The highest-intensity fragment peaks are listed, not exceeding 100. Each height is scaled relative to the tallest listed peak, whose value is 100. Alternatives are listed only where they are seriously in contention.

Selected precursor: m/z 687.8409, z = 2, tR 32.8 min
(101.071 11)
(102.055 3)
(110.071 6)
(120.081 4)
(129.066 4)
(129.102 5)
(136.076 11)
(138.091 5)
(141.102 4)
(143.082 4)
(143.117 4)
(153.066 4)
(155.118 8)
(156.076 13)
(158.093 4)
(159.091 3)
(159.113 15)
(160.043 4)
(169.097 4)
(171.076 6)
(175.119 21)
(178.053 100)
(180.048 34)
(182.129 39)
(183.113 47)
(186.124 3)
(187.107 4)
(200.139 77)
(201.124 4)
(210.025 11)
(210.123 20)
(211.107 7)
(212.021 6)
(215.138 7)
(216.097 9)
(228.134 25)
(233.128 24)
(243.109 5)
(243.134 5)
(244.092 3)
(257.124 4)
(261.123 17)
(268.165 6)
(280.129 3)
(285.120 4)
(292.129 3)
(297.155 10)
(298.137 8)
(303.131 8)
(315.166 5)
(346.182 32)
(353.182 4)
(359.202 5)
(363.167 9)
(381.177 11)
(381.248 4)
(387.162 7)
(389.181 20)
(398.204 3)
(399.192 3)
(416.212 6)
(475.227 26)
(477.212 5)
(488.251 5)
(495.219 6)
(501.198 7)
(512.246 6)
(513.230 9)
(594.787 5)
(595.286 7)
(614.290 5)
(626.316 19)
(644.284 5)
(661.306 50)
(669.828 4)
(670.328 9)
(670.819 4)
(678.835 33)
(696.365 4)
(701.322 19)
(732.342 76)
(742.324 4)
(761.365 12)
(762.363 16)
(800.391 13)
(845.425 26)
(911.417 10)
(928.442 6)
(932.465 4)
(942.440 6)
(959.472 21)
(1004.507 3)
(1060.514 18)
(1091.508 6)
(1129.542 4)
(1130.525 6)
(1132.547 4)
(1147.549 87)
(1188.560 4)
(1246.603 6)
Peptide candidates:
- QVSTNLAWEGNR | very strong, 99%
Mods: none | Elemental formula: C58H91N19O20 | Calculated mass: 1373.6688 Da | Explained intensity: 52% | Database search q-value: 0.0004 | Neutral mass: 1373.667 Da
Peak labels:
y1	175.119
y3	346.182
y4	475.227
y5	661.306
y6	732.342
y7	845.425
y8	959.472
y9	1060.514
y10	1147.549
y11	1246.603
b2	228.134
b3	315.166
b4	416.212
y1-NH3	158.093
y5-NH3	644.284
y8-NH3	942.440
y10-H2O	1129.542
y10-NH3	1130.525
b2-H2O	210.123
b2-NH3	211.107
b3-H2O	297.155
b3-NH3	298.137
b4-H2O	398.204
b4-NH3	399.192
b5-H2O	512.246
b5-NH3	513.230
b6-NH3	626.316
b7-H2O	696.365
a1	101.071
a2	200.139
parent-H2O++	678.835
int(VS-CO)	159.113
int(VS-H2O)	169.097
int(VS)	187.107
int(TN)	216.097
int(STN-H2O)	285.120
int(STN)	303.131
imm. E	102.055
imm. W	159.091

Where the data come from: Proteins were cut into peptides with trypsin. The instrument used was Q Exactive.